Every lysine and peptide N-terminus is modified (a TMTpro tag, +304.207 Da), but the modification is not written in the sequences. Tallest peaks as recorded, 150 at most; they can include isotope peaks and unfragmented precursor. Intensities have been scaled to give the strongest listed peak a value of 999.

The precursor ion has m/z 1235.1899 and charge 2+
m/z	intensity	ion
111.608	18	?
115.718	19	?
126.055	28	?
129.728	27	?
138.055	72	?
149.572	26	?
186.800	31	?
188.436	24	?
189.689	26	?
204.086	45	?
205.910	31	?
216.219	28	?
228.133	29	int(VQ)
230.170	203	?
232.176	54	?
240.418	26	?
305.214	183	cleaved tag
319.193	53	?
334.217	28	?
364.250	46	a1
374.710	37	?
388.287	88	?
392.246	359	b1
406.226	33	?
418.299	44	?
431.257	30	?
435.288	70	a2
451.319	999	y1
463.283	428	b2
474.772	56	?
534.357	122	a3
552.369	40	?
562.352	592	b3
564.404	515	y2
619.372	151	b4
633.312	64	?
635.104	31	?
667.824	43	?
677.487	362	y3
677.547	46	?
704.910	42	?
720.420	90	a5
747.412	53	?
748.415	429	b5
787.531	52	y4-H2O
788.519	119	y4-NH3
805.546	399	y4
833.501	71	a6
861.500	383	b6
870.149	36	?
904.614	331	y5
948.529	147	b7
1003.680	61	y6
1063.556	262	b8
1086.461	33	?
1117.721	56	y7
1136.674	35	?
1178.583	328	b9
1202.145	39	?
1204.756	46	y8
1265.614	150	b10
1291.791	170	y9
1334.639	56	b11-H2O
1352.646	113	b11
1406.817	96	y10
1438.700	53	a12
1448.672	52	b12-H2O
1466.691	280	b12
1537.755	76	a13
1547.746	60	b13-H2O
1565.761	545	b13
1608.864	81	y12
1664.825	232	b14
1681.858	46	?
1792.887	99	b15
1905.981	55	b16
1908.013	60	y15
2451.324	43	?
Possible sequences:
- SAVGELSDDSSNVVQLIK (confidence 99%)
Mods: only the fixed ones
Molecular formula: C94[13C]14H183N23[15N]4O37
Theoretical neutral mass: 2468.3619 Da
Mass error: +1.3 ppm
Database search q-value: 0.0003
From protein: Integrin beta-2 (Itgb2, P11835)
Residues: 341-358
Order taken from the database: none

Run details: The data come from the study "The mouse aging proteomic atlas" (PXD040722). This one is from Mus musculus. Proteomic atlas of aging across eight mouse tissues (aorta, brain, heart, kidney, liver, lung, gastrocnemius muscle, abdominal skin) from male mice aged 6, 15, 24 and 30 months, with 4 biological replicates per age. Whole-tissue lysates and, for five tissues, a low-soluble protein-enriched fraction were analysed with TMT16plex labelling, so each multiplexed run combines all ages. Recorded for this sample: strain: C57BL/6J; genotype: wild type; mixed in run: ages 6, 15, 24 and 30 months. enzyme=trypsin. MS used: Orbitrap Fusion Lumos.